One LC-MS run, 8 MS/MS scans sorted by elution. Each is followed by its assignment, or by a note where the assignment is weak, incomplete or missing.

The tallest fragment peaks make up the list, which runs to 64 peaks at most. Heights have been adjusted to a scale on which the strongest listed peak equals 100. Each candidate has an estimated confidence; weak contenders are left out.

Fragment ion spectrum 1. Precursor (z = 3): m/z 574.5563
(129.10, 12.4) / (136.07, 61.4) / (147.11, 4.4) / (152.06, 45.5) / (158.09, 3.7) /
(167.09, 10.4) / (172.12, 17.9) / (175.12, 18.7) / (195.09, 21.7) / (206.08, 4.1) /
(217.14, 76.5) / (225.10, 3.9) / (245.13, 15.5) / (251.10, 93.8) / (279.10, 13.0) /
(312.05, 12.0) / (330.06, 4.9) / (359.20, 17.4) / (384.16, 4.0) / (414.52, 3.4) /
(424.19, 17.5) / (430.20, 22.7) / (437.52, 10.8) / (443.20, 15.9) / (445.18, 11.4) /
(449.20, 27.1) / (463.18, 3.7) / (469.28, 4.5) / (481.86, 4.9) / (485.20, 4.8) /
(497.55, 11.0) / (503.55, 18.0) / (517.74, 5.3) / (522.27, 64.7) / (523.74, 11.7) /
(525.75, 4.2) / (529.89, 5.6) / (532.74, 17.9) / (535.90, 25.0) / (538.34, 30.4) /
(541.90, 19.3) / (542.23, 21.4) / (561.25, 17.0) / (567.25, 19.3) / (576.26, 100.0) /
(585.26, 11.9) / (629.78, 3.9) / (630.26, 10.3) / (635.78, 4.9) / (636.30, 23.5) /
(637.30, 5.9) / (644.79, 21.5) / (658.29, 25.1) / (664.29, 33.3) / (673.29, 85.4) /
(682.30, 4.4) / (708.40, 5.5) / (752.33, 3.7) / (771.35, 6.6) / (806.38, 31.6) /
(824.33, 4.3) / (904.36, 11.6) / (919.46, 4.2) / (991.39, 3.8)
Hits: {"DYGHSS(+79.97)SRDDYPSR": "45%", "DYGHSSS(+79.97)RDDYPSR": "45%", "DYGHS(+79.97)SSRDDYPSR": "5%"}
Localization is not certain.
Annotated peaks (first sequence): 576.26 = y10-H3PO4^2; 251.10 = a2; 673.29 = y12-H3PO4^2; 522.27 = y4; 644.79 = y11-H3PO4^2; 542.23 = prec-H3PO4^3 iso1; 541.90 = prec-H3PO4^3; 175.12 = y1; 532.74 = y9-H3PO4^2; 359.20 = y3; 279.10 = b2; 445.18 = YGHS internal; 637.30 = y5; 481.86 = y12^3; 463.18 = DYPS internal; 158.09 = y1-NH3; 752.33 = y6

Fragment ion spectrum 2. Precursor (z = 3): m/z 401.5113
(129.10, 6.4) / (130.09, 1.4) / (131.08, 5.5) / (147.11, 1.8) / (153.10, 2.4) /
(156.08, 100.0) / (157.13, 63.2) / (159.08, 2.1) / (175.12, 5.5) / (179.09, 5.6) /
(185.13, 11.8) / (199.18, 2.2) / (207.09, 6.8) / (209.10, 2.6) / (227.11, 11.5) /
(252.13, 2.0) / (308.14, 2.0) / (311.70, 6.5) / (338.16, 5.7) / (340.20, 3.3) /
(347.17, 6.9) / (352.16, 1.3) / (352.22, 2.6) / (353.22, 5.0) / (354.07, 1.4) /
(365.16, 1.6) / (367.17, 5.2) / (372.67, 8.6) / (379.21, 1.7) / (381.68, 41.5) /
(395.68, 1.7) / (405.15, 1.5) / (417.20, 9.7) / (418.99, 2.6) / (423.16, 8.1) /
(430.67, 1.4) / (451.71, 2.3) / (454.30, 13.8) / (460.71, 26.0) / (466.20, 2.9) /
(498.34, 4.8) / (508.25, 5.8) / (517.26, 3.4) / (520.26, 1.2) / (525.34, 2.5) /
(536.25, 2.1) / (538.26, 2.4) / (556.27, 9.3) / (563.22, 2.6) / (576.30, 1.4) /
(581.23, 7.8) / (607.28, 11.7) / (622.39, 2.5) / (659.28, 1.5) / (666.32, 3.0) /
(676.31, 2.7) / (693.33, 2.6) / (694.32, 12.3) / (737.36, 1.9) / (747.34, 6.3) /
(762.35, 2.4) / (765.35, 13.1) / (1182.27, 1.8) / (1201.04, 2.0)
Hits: {"ALSAS(+79.97)HTDLAH": "98%"}
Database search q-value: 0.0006
Annotated peaks: 156.08 = y1; 157.13 = a2; 381.68 = y7-H3PO4^2; 460.71 = y9-H3PO4^2; 765.35 = b8-H3PO4; 185.13 = b2; 227.11 = y2; 417.20 = y8-H3PO4^2; 556.27 = y5; 423.16 = b8-H2O^2; 347.17 = y6^2; 338.16 = y6-H2O^2; 131.08 = SA-CO internal; 517.26 = y10-H3PO4^2; 340.20 = y3; 209.10 = y2-H2O; 693.33 = y6; 538.26 = y5-H2O; 762.35 = y7-H3PO4; 159.08 = SA internal; 430.67 = y7^2

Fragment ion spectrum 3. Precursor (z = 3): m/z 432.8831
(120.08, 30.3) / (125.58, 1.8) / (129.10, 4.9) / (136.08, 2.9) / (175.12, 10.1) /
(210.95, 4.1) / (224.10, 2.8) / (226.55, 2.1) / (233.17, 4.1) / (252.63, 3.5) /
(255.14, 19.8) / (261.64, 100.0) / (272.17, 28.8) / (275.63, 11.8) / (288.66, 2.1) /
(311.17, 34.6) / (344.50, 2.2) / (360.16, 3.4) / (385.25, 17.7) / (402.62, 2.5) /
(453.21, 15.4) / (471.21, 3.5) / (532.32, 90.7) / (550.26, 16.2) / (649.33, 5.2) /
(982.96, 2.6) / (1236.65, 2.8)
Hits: {"ESKGS(+79.97)PVFLPR": "90%", "ES(+79.97)KGSPVFLPR": "5%"}
Localization is not certain.
From protein: Cyclin-dependent kinase 12 (CDK12, Q9NYV4)
Annotated peaks (first sequence): 532.32 = y4; 120.08 = immonium F; 272.17 = y2; 255.14 = y2-NH3; 385.25 = y3; 175.12 = y1; 471.21 = b5-H3PO4

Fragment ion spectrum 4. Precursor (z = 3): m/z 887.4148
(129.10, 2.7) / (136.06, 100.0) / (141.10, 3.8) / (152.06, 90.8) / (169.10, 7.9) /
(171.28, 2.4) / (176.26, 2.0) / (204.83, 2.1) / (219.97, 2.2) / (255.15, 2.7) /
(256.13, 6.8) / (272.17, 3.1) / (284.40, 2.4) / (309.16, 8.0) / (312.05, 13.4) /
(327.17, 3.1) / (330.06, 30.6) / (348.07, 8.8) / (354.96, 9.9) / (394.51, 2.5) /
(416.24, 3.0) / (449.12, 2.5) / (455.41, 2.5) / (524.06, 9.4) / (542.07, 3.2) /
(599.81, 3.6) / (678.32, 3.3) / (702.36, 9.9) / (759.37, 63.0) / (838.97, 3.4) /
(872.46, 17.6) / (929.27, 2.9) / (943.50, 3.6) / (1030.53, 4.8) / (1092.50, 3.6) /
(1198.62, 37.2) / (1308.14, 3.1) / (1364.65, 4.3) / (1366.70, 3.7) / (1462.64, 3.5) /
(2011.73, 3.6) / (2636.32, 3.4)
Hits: {"(+42.01)-ASGSAGKPTGEAAS(+79.97)PAPASAIGGASSQPR": "75%", "(+42.01)-ASGS(+79.97)AGKPTGEAASPAPASAIGGASSQPR": "5%"}
Localization is not certain.
Annotated peaks (first sequence): 759.37 = y8; 1198.62 = y13; 872.46 = y9; 702.36 = y7; 256.13 = PTG internal; 1030.53 = y11; 1364.65 = b16-H3PO4; 1366.70 = y15; 599.81 = y13^2; 943.50 = y10; 1462.64 = b16; 272.17 = y2; 255.15 = y2-NH3

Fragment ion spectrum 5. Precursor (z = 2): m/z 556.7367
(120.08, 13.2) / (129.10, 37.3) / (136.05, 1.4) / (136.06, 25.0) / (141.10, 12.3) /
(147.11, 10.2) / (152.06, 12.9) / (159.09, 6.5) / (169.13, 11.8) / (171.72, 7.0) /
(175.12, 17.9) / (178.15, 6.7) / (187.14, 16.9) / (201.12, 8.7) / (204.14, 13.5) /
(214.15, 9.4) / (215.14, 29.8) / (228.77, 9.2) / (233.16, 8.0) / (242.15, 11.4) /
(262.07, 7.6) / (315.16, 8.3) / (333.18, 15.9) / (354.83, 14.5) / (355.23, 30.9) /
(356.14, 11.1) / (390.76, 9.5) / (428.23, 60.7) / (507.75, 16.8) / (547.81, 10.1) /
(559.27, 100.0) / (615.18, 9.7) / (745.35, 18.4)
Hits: {"S(+79.97)VTWPEEGK": "85%", "SVT(+79.97)WPEEGK": "10%"}
Localization is not certain.
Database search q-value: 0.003; From protein: Serine/threonine-protein phosphatase 1 regulatory subunit 10 (PPP1R10, Q96QC0)
Annotated peaks (first sequence): 559.27 = y5; 129.10 = y1-H2O; 745.35 = y6; 507.75 = prec-H3PO4^2; 333.18 = y3; 204.14 = y2; 356.14 = PEE internal; 147.11 = y1; 315.16 = y3-H2O; 159.09 = immonium W

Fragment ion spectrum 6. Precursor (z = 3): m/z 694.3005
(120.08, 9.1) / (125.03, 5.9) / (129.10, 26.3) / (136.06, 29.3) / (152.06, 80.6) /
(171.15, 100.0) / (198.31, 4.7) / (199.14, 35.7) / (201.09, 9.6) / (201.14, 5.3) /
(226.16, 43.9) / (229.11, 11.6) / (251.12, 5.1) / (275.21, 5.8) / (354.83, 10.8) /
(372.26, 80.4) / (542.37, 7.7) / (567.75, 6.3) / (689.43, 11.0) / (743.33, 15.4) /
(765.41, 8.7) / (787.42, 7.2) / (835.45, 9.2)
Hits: {"VVEAVNS(+79.97)DSDS(+79.97)EFGIPKK": "35%", "VVEAVNS(+79.97)DS(+79.97)DSEFGIPKK": "30%", "VVEAVNSDS(+79.97)DS(+79.97)EFGIPKK": "25%"}
Localization is not certain.
From protein: DNA topoisomerase 2-beta (TOP2B, Q02880)
Annotated peaks (first sequence): 171.15 = a2; 372.26 = y3; 226.16 = PK internal; 199.14 = b2; 129.10 = y1-H2O; 689.43 = y6; 201.09 = EA internal; 120.08 = immonium F; 542.37 = y5; 275.21 = y2

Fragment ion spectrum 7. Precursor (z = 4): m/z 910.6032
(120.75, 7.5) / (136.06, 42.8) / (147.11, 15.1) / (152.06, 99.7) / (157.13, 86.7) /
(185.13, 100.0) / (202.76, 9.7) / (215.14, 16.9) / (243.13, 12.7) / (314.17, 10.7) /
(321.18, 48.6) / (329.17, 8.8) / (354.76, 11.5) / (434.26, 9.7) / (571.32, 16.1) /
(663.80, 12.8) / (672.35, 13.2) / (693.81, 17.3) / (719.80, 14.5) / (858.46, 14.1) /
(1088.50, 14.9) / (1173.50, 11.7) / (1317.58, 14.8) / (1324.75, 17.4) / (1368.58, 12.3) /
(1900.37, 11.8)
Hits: {"IALES(+79.97)EGRPEEQMESDNC(+57.02)S(+79.97)GGDDDWTHLSSK": "45%", "IALESEGRPEEQMES(+79.97)DNC(+57.02)S(+79.97)GGDDDWTHLSSK": "25%", "IALES(+79.97)EGRPEEQMES(+79.97)DNC(+57.02)SGGDDDWTHLSSK": "20%"}
Localization is not certain.
From protein: Sequestosome-1 (SQSTM1, Q13501)
Annotated peaks (first sequence): 185.13 = b2; 157.13 = a2; 321.18 = y3; 693.81 = y13-H3PO4^2; 215.14 = LE-CO internal; 571.32 = y5; 147.11 = y1; 1088.50 = y9; 1317.58 = y12; 858.46 = y7; 243.13 = LE internal; 314.17 = ALE internal; 434.26 = y4

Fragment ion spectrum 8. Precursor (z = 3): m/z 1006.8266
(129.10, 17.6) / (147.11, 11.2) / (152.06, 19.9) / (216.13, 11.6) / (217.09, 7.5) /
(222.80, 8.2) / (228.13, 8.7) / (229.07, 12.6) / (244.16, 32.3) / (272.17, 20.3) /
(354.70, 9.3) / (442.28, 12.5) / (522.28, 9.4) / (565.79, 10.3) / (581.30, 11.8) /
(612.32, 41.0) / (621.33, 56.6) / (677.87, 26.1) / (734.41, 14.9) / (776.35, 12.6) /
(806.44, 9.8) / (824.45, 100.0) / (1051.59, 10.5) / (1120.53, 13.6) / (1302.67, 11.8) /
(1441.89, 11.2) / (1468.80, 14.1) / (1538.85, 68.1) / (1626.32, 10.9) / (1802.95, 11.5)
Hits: {"RKADTTTPTPTAILAPGS(+79.97)PAS(+79.97)PPGSLEPK": "90%"}
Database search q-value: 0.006; From protein: Bromodomain-containing protein 2 (BRD2, P25440)
Annotated peaks: 824.45 = y8; 1538.85 = b15; 621.33 = b12^2; 612.32 = b12-H2O^2; 244.16 = y2; 677.87 = b13^2; 129.10 = y1-H2O; 734.41 = b14^2; 147.11 = y1; 806.44 = y8-H2O

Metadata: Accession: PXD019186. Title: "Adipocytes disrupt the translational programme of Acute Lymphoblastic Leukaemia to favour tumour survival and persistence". The specimen is from Homo sapiens. Conditions of this sample: strain: Nalm-6; material: leukaemia cells isolated from co-culture; health: acute lymphoblastic leukaemia; medium: RPMI 1640 with 10% FBS; extract: phosphopeptides (TiO2 enrichment). Peptides were produced with trypsin as the protease. The mass spectrometer was Q Exactive.